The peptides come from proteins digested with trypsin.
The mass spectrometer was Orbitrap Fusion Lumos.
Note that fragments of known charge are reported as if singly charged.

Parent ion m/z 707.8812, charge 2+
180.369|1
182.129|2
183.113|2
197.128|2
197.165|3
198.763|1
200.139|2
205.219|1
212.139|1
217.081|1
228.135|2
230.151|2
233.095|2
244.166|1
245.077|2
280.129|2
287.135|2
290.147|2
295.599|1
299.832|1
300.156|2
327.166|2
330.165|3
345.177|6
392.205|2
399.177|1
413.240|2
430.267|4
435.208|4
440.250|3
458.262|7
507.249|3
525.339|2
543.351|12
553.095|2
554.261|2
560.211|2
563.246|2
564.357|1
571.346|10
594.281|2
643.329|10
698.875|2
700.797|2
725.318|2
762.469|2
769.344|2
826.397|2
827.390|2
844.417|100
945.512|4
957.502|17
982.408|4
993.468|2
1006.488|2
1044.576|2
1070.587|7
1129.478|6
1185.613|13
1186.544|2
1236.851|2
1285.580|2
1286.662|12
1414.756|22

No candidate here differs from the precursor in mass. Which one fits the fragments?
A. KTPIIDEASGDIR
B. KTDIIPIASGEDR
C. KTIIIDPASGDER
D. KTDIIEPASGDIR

KTDIIPIASGEDR, candidate B. How many b and y ions match? 3 for A, 11 for B, 4 for C and 9 for D.

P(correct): 99%
Fragment matches:
212.139  b2-H2O
217.081  internal TD
230.151  b2
245.077  internal ED
290.147  y2
327.166  b3-H2O
330.165  internal TDI
345.177  b3
430.267  a4
440.250  b4-H2O
458.262  b4
543.351  a5
563.246  y5
571.346  b5
698.875  precursor-H2O++
827.390  y8-NH3
844.417  y8
957.502  y9
1070.587  y10
1185.613  y11
1286.662  y12
1414.756  precursor